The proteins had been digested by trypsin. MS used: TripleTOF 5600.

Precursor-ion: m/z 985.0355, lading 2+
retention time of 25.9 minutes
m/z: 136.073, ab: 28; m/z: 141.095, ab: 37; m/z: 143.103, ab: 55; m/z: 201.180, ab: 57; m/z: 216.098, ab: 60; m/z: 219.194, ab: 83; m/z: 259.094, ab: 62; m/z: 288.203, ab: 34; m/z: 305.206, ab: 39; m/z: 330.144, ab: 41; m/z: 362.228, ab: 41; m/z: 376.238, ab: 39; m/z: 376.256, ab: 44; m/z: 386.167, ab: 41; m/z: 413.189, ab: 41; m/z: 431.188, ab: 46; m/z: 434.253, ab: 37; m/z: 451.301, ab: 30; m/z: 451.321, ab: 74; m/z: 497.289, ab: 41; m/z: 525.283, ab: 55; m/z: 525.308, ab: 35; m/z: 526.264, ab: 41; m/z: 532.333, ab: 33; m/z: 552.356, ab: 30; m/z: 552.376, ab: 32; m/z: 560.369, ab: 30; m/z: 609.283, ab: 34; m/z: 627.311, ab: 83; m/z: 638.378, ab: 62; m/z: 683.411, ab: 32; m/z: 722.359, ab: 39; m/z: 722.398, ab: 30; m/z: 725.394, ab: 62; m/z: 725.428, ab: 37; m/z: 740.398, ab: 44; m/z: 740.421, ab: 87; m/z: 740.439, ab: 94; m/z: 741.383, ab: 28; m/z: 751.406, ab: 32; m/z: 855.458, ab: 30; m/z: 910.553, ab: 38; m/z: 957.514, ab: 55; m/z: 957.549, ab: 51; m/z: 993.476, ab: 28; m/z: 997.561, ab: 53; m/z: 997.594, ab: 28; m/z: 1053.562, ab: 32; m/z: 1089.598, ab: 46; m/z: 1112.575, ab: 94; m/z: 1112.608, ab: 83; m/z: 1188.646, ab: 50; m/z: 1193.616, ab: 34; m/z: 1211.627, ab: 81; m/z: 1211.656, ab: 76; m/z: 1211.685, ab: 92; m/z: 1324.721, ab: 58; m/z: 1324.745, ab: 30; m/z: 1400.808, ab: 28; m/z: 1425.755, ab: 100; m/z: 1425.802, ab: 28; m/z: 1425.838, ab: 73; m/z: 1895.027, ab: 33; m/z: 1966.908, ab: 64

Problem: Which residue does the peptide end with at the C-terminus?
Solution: Lysine (K)

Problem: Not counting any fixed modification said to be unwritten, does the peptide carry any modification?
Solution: Yes, the following: an iTRAQ 8-plex tag on K16.

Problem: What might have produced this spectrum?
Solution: TNNTLTIVDSGIGMTK(+304.21)
Match confidence: 99%

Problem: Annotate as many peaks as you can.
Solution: y1 +K(+304.21) (451.321), y2 +T (552.356), y3 +M (683.411), y4 +G (740.421), y7 +SGI (997.561), y8 +D (1112.608), y9 +V (1211.656), y10 +I (1324.745), y11 +T (1425.802), b2 +TN (216.098), b3 +N (330.144), b4 +T (431.188), b5-H2O (526.264), b6-H2O (627.311), b7-H2O (740.398), b7-NH3 (741.383), b12-H2O (1211.627)